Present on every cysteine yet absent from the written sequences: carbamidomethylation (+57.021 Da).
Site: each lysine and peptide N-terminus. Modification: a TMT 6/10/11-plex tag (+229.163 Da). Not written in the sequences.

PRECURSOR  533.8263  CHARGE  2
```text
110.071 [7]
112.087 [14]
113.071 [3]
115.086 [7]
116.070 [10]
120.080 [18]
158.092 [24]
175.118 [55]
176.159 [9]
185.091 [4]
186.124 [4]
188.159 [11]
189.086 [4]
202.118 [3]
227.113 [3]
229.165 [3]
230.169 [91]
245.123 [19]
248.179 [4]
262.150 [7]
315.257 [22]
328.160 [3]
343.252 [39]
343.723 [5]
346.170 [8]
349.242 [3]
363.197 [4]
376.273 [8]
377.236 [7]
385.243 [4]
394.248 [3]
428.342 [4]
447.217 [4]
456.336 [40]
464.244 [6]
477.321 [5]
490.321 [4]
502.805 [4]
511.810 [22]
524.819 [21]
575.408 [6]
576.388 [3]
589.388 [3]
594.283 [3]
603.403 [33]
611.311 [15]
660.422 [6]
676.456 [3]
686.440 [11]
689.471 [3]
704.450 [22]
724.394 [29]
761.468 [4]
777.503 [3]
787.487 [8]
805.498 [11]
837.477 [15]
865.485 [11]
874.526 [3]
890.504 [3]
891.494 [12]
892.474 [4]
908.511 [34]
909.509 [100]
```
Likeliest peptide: LLFTTSR (confidence 99%)
Formula: C46[13C]4H84N11[15N]O13; Theoretical neutral mass: 1065.6385 Da; Error: -0.5 ppm; Share of listed intensity explained: 61%; Backbone bonds with an ion: 6 of 6; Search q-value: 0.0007; Order not fixed by the main ion series: none
Peak assignments: 112.087 is immonium R-NH3, 120.080 is immonium F, 158.092 is y1-NH3, 175.118 is y1, 189.086 is internal TS, 230.169 is intact tag, 245.123 is y2-NH3, 262.150 is y2, 315.257 is a1, 343.252 is b1, 346.170 is y3-NH3, 363.197 is y3, 428.342 is a2, 447.217 is y4-NH3, 456.336 is b2, 464.244 is y4, 524.819 is prec-H2O^2, 575.408 is a3, 594.283 is y5-NH3, 603.403 is b3, 611.311 is y5, 676.456 is a4, 686.440 is b4-H2O, 704.450 is b4, 724.394 is y6, 777.503 is a5, 787.487 is b5-H2O, 805.498 is b5, 874.526 is b6-H2O

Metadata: Taxonomy: Nematostella vectensis. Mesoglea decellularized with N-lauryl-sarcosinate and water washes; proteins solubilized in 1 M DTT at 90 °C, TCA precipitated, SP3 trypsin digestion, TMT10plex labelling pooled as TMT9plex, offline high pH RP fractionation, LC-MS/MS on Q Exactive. The sample: material: decellularized mesoglea (extracellular matrix). Peptides were produced with trypsin as the protease. What were the spectra measured on? Q Exactive.